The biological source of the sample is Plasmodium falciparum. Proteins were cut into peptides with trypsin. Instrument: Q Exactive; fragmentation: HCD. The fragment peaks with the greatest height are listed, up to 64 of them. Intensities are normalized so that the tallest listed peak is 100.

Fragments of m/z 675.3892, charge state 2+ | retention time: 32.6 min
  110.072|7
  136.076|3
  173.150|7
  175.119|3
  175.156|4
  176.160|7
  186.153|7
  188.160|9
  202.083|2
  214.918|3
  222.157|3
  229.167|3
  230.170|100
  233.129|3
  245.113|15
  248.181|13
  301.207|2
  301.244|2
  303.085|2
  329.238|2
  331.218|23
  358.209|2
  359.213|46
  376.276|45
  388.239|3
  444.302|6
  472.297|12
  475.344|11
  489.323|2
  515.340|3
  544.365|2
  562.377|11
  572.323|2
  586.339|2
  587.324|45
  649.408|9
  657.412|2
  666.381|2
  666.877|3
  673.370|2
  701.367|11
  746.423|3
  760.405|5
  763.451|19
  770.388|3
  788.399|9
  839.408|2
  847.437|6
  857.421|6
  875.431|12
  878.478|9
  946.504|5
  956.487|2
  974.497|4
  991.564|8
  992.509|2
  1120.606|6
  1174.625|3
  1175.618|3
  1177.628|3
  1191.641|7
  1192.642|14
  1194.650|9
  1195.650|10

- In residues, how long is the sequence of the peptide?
  Residues: 8.

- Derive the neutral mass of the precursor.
  1348.764 Da, the result of (m/z minus 1.00728) times 2.

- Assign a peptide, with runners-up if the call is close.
  [TMT6plex]-ELDNSSVK[TMT6plex], very strong, 99%

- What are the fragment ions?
  202.083 is internal-NS, 230.170 is tag ion, 331.218 is a1, 359.213 is b1, 376.276 is y1, 444.302 is a2, 472.297 is b2, 475.344 is y2, 544.365 is y3-H2O, 562.377 is y3, 587.324 is b3, 649.408 is y4, 666.381 is precursor-H2O 2+, 666.877 is precursor-NH3 2+, 673.370 is a4, 701.367 is b4, 746.423 is y5-NH3, 760.405 is a5, 763.451 is y5, 770.388 is b5-H2O, 788.399 is b5, 847.437 is a6, 857.421 is b6-H2O, 875.431 is b6, 878.478 is y6, 946.504 is a7, 956.487 is b7-H2O, 974.497 is b7, 991.564 is y7

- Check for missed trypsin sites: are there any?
  Zero missed sites.

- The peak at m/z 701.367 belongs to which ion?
  Identity of m/z 701.367: b4 - the first 4 residues (ELDN), charge 1+.